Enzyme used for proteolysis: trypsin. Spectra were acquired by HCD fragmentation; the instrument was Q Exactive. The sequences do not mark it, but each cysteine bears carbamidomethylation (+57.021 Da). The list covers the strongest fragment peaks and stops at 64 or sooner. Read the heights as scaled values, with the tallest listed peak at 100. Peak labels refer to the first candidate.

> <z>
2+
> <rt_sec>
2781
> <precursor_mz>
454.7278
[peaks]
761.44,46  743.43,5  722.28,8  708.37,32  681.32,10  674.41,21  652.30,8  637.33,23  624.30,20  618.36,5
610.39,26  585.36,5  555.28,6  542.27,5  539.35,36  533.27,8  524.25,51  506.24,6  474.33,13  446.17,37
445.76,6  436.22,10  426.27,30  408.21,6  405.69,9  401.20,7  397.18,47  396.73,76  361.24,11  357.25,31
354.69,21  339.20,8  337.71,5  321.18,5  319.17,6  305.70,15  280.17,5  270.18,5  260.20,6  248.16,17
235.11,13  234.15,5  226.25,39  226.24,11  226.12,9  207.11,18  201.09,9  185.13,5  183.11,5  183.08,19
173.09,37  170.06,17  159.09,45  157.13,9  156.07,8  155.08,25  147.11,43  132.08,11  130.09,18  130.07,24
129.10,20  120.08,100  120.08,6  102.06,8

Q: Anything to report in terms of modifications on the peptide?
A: Yes, this peptide carries phosphorylation on S5.

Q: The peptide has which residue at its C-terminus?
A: The residue is lysine (K).

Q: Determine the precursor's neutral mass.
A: 907.441 Da, obtained as 2 × (m/z − 1.00728).

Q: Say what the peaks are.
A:
mz,ion
147.11,y1 +K
260.20,y2 +L
357.25,y3 +P
524.25,y4 +S[Phospho]
637.33,y5 +L
319.17,y5²⁺
708.37,y6 +A
354.69,y6²⁺
201.09,b2 +EA
129.10,y1-H2O
130.09,y1-NH3
426.27,y4-H3PO4
506.24,y4-H2O
539.35,y5-H3PO4
270.18,y5-H3PO4²⁺
610.39,y6-H3PO4
305.70,y6-H3PO4²⁺
183.08,b2-H2O
102.06,a1
173.09,a2

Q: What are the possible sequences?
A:
  EAALS[Phospho]PLK (confidence 99%)

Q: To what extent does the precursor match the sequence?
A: The deviation from the calculated m/z of 454.7281 is -0.6 ppm.

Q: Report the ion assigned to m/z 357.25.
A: mz=357.25; ion=y3; description=the last 3 residues (PLK), charge 1+